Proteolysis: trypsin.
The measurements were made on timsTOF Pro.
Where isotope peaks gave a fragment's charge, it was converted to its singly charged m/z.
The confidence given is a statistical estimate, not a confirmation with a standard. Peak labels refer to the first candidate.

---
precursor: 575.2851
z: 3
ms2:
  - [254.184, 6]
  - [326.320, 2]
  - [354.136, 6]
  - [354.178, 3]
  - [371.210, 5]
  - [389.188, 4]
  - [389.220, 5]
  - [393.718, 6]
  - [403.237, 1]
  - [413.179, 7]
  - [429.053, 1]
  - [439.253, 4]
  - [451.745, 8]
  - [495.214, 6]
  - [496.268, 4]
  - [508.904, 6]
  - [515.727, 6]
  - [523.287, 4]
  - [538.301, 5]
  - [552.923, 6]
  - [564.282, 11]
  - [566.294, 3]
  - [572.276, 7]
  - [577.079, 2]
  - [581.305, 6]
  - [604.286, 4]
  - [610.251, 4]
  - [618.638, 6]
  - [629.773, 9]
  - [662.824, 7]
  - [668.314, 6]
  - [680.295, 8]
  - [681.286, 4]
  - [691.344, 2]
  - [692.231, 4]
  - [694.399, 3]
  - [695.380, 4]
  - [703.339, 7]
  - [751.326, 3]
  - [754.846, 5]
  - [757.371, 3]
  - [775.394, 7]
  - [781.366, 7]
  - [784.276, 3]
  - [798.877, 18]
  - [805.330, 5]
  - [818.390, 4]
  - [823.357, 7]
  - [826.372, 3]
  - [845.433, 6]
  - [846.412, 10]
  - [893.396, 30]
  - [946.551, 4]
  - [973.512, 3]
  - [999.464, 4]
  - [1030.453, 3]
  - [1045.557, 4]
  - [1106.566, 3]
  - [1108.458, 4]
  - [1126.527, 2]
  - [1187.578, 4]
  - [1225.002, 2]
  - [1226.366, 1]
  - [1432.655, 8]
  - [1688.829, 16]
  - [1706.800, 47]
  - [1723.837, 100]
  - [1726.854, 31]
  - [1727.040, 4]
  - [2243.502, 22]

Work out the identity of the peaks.
* 389.220 = y3
* 451.745 = b8++
* 515.727 = y9++
* 564.282 = b5-NH3
* 572.276 = y10++
* 581.305 = b5
* 668.314 = b12++
* 680.295 = y5
* 694.399 = b6
* 751.326 = y6
* 805.330 = y7-NH3
* 893.396 = y8
* 973.512 = b9
* 1030.453 = y9
* 1126.527 = y10-NH3
* 1187.578 = b11-NH3
* 1432.655 = b13-NH3
* 1723.837 = parent

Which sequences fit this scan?
KVDTHIHAAAC(cam)MNQK
Match probability: 99%

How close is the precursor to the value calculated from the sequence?
Error +2.4 ppm vs. calculated m/z 575.2837.

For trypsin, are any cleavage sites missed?
The enzyme failed to cut after K1, giving a count of 1.

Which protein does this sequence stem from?
AMP deaminase 1 (AMPD1, P23109), residues 299 to 313; the same sequence is also encoded elsewhere (other genes: 1).

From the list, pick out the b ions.
b5, b6, b8, b9 and b12.